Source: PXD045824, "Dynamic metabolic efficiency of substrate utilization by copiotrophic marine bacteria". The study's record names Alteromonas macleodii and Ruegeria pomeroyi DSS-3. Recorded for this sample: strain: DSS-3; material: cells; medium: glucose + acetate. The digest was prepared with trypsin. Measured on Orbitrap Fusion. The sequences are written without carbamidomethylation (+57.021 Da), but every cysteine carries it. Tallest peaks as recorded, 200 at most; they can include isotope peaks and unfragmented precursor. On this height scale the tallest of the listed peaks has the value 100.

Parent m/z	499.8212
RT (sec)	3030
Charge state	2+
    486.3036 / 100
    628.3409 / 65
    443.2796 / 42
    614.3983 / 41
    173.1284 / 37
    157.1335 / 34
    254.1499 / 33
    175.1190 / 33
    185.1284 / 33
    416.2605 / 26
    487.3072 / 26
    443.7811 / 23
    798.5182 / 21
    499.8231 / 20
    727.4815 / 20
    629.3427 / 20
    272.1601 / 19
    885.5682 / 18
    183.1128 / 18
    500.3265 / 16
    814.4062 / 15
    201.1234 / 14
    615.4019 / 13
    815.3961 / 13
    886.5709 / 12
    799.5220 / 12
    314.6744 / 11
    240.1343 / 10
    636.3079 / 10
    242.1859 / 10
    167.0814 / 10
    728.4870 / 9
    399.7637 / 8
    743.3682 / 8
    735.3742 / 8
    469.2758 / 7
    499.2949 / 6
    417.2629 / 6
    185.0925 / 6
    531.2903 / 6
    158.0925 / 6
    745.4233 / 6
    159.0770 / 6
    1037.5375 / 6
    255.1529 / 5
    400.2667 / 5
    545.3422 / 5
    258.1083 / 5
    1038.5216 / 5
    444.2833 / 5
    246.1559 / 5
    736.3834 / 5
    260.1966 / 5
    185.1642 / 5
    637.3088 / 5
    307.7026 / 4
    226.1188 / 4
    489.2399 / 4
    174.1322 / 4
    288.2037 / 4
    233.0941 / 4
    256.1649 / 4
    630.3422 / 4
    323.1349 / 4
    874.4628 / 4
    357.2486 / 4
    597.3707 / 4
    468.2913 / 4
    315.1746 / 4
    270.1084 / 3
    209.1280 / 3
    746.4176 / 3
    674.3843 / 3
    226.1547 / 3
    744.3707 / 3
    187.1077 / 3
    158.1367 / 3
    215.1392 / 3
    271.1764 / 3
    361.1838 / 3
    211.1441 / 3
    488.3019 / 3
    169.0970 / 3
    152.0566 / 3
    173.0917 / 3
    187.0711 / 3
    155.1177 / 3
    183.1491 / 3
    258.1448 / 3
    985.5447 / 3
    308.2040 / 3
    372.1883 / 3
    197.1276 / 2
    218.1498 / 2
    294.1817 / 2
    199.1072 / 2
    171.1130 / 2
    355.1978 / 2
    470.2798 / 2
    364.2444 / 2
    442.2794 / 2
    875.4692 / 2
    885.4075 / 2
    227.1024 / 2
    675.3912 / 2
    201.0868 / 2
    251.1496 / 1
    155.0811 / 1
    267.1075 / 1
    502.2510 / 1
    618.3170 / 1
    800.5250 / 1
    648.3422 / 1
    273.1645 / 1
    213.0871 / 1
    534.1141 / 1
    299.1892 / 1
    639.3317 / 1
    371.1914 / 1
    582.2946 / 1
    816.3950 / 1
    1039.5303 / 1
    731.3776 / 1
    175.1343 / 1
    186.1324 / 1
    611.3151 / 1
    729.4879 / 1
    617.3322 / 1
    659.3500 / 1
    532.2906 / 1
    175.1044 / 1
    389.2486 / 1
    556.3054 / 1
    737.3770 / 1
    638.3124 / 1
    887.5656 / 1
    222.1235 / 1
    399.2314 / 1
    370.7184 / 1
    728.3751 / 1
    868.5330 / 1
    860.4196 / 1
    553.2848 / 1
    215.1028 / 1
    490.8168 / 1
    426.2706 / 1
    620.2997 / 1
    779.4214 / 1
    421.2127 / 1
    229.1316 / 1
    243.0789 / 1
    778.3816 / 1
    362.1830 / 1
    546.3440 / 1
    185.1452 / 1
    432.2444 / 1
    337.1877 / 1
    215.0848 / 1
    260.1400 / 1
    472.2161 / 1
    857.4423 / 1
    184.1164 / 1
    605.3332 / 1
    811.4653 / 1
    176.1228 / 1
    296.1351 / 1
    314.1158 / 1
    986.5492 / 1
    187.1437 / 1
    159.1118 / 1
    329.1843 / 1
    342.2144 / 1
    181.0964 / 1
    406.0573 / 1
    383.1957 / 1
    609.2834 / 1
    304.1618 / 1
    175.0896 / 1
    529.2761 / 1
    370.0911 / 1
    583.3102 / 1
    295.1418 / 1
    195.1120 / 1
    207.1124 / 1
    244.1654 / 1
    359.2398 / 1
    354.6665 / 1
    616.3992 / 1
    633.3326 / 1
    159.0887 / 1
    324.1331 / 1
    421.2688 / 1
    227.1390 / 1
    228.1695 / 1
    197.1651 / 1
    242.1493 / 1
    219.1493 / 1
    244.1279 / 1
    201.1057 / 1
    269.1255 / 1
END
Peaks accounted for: 175.1190 = y1 +R | 288.2037 = y2 +L | 389.2486 = y3 +T | 486.3036 = y4 +P | 614.3983 = y5 +K | 307.7026 = y5 2+ | 727.4815 = y6 +L | 364.2444 = y6 2+ | 798.5182 = y7 +A | 399.7637 = y7 2+ | 443.2796 = y8 2+ +S | 201.1234 = b2 +IS | 272.1601 = b3 +A | 158.0925 = y1-NH3 | 271.1764 = y2-NH3 | 468.2913 = y4-H2O | 469.2758 = y4-NH3 | 597.3707 = y5-NH3 | 299.1892 = y5-NH3 2+ | 868.5330 = y8-NH3 | 183.1128 = b2-H2O | 254.1499 = b3-H2O | 173.1284 = a2 | 244.1654 = a3 | 490.8168 = precursor-H2O 2+ | 499.8231 = precursor 2+ | 159.0770 = internal-SA | 171.1130 = internal-PT-CO | 181.0964 = internal-PT-H2O | 187.1437 = internal-TL-CO | 197.1276 = internal-TL-H2O | 199.1072 = internal-PT | 215.1392 = internal-TL | 226.1547 = internal-KP | 242.1859 = internal-LK | 174.1322 = a2 M+1 | 176.1228 = y1 M+1 | 184.1164 = b2-H2O M+1 | 255.1529 = b3-H2O M+1 | 273.1645 = b3 M+1 | 308.2040 = y5 2+ M+1 | 400.2667 = y7 2+ M+1 | 443.7811 = y8 2+ M+1 | 444.2833 = y8 2+ M+2 | 470.2798 = y4-NH3 M+1 | 487.3072 = y4 M+1 | 500.3265 = precursor 2+ M+1 | 615.4019 = y5 M+1 | 728.4870 = y6 M+1 | 729.4879 = y6 M+2 | 799.5220 = y7 M+1 | 800.5250 = y7 M+2
Top hit: ISALKPTLR
Conf.: very high
Calculated monoisotopic mass: 997.6284 Da; Precursor mass error: -0.6 ppm; Matched intensity: 52%; Neutral mass: 997.628 Da
Looks chimeric with: LAADPDGIAR/2 at m/z 499.77, with 185.1284 = b2 | 246.1559 = y2 | 256.1649 = b3 | 359.2398 = y3 | 371.1914 = b4 | 416.2605 = y4 | 531.2903 = y5 | 628.3409 = y6 | 743.3682 = y7 | 814.4062 = y8